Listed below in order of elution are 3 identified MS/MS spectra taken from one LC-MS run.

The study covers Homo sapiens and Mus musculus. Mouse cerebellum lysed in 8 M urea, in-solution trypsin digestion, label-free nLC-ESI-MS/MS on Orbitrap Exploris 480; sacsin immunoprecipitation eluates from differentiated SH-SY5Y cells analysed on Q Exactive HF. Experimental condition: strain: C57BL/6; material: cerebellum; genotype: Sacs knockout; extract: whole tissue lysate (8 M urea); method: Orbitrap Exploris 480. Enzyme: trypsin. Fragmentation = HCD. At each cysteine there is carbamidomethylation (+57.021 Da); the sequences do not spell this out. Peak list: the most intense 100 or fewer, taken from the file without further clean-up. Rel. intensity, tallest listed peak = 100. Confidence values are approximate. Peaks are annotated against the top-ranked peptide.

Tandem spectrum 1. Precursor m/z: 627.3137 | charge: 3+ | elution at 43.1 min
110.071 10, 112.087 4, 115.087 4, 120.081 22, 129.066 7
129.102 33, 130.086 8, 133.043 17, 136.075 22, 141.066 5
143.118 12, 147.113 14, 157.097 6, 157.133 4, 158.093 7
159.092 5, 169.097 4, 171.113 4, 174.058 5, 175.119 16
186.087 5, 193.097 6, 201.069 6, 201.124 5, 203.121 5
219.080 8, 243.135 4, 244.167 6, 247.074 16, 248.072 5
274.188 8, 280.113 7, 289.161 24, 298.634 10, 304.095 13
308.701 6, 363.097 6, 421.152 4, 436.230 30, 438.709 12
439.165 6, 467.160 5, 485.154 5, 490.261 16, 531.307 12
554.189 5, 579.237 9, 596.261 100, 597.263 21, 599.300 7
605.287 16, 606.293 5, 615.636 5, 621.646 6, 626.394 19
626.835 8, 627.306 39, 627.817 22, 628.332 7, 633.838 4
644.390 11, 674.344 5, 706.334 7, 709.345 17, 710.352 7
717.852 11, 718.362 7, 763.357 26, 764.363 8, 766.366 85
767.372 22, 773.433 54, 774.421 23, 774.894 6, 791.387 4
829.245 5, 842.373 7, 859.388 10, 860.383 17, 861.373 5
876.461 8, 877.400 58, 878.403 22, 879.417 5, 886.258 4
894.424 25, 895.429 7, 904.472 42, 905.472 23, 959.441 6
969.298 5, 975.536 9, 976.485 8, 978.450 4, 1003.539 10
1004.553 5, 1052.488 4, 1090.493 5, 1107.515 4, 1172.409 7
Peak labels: [(175.119, "y1"), (274.188, "y2"), (490.261, "y4"), (605.287, "y5"), (706.334, "y6"), (763.357, "y7"), (877.400, "y8"), (976.485, "y9"), (1107.515, "y10"), (531.307, "b4"), (644.390, "b5"), (773.433, "b6"), (904.472, "b7"), (1003.539, "b8"), (158.093, "y1-NH3"), (859.388, "y8-H2O"), (860.383, "y8-NH3"), (959.441, "y9-NH3"), (1090.493, "y10-NH3"), (120.081, "b2-NH3(2+)"), (621.646, "precursor-NH3(3+)"), (112.087, "imm R-NH3"), (606.293, "y5 M+1"), (764.363, "y7 M+1"), (878.403, "y8 M+1"), (905.472, "b7 M+1")]
Candidate: VRQFIEMVNGTDSEVR (high, 99%)
Calculated monoisotopic mass: 1878.9258 Da
Further peaks fit a co-eluting peptide: MDGYSCDGTQGICFGGR (3+, m/z 627.58): b2 247.074, y3 289.161, b3 304.095, y4 436.230, b4 467.160, b5 554.189, y5 596.261, y6 709.345, y7 766.366, b7 829.245, y8 894.424, y10 1052.488

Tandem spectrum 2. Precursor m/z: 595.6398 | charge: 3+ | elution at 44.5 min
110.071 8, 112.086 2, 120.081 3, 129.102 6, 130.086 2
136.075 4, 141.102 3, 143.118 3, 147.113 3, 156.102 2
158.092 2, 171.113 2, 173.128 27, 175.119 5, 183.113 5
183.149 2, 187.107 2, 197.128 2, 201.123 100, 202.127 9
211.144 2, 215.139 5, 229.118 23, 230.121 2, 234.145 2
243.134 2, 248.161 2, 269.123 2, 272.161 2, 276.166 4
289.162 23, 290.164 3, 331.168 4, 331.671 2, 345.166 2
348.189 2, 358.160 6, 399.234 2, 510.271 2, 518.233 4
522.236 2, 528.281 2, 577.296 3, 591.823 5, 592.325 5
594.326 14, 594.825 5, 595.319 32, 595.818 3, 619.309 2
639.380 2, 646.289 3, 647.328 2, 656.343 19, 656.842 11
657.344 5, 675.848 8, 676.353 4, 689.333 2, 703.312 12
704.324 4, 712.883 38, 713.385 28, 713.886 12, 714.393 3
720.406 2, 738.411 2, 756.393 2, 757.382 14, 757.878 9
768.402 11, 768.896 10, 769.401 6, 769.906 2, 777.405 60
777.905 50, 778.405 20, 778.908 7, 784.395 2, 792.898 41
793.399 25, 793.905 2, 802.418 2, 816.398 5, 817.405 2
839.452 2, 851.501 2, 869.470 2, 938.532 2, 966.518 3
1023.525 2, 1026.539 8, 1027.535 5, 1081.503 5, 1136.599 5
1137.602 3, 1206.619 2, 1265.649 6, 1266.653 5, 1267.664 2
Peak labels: [(175.119, "y1"), (1081.503, "y9"), (619.309, "y10(2+)"), (675.848, "y11(2+)"), (757.382, "y12(2+)"), (792.898, "y13(2+)"), (201.123, "b2"), (272.161, "b3"), (158.092, "y1-NH3"), (784.395, "y13-NH3(2+)"), (183.113, "b2-H2O"), (173.128, "a2"), (348.189, "LAY internal"), (112.086, "imm R-NH3"), (120.081, "imm F"), (136.075, "imm Y"), (202.127, "b2 M+1"), (676.353, "y11(2+) M+1"), (757.878, "y12(2+) M+1"), (793.399, "y13(2+) M+1"), (793.905, "y13(2+) M+2")]
Candidate: SLAYLRPYQGQEFGR (high, 99%)
Calculated monoisotopic mass: 1783.9006 Da; Protein match: Neuroblastoma amplified sequence (Nbas, E9Q411); Location: 1438-1452
Further peaks fit a co-eluting peptide: DLEIERPILGQNDNR (3+, m/z 594.64): b2 229.118, y2 289.162, b3 358.160, y4 518.233, y5 646.289, y6 703.312, b6 756.393, y7 816.398, b8 966.518

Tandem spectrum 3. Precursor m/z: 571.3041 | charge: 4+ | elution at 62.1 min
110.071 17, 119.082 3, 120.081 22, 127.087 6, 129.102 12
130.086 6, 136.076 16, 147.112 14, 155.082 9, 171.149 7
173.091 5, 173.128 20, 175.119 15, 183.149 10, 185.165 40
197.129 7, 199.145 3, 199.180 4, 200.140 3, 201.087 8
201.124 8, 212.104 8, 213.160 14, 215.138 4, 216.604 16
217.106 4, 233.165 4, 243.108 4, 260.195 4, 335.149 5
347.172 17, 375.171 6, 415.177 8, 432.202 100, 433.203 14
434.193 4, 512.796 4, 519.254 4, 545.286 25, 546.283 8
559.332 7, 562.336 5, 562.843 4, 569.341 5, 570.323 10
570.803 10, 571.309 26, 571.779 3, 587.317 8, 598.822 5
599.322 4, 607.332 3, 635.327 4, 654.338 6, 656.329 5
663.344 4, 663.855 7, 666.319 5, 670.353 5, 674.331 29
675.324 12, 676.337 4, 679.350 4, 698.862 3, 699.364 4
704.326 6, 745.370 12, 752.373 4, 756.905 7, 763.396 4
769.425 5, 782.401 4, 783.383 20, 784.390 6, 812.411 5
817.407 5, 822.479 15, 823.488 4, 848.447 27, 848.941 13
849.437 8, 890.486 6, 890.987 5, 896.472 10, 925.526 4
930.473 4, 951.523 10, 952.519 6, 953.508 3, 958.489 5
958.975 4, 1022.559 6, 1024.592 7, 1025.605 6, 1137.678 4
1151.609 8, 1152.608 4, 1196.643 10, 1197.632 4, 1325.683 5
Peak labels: [(175.119, "y1"), (335.149, "y2"), (432.202, "y3"), (216.604, "y3(2+)"), (545.286, "y4"), (674.331, "y5"), (745.370, "y6"), (848.447, "y15(2+)"), (958.489, "y17(2+)"), (213.160, "b2"), (587.317, "b6"), (1024.592, "b10"), (512.796, "b10(2+)"), (1137.678, "b11"), (569.341, "b11(2+)"), (769.425, "b15(2+)"), (415.177, "y3-NH3"), (185.165, "a2"), (127.087, "GP-CO internal"), (155.082, "GP internal"), (173.091, "EA-CO internal"), (201.087, "EA internal"), (212.104, "GPG internal"), (136.076, "imm Y"), (217.106, "y3(2+) M+1"), (433.203, "y3 M+1")]
Candidate: VIGPGYPIRALVGDEAELPCR (high, 99%)
Calculated monoisotopic mass: 2281.1889 Da; Protein match: Myelin-oligodendrocyte glycoprotein (Mog, Q61885); Location: 33-53